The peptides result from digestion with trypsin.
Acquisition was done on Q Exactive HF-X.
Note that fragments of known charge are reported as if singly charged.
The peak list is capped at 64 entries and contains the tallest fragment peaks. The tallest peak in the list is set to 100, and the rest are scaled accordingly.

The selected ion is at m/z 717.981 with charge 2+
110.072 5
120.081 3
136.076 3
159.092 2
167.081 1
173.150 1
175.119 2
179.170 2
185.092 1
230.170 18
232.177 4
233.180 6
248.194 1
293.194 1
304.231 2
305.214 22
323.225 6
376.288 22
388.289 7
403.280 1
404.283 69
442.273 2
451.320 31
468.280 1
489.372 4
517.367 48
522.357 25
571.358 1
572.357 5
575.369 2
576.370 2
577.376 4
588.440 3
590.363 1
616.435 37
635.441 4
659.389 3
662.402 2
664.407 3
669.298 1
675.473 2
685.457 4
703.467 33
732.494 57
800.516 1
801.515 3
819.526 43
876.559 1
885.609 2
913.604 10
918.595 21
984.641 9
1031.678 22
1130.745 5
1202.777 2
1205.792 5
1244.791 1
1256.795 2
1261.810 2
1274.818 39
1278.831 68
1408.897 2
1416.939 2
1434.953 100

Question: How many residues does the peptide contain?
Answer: The peptide is 8 residues long.

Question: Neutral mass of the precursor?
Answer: Mass (neutral) 1433.947 Da, computed as (m/z − 1.00728) × 2.

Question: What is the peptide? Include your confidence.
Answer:
  [+304.2071]-VIVSPLAK[+304.2071], almost certain, 99%

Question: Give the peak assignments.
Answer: y1 at 451.320; y2 at 522.357; y3 at 635.441; y4 at 732.494; y5 at 819.526; y6 at 918.595; y7 at 1031.678; b1 at 404.283; b2 at 517.367; b3 at 616.435; b4 at 703.467; b5 at 800.516; b6 at 913.604; b7 at 984.641; y5-H2O at 801.515; b4-H2O at 685.457; a1 at 376.288; a2 at 489.372; a3 at 588.440; a4 at 675.473; a6 at 885.609; p at 1434.953; internal SP-H2O at 167.081; internal SP at 185.092; tag ion at 305.214

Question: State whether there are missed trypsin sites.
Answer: Missed cleavages: none.

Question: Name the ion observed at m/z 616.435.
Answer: The signal at m/z 616.435 corresponds to b3, namely the first 3 residues (VIV), charge 1+.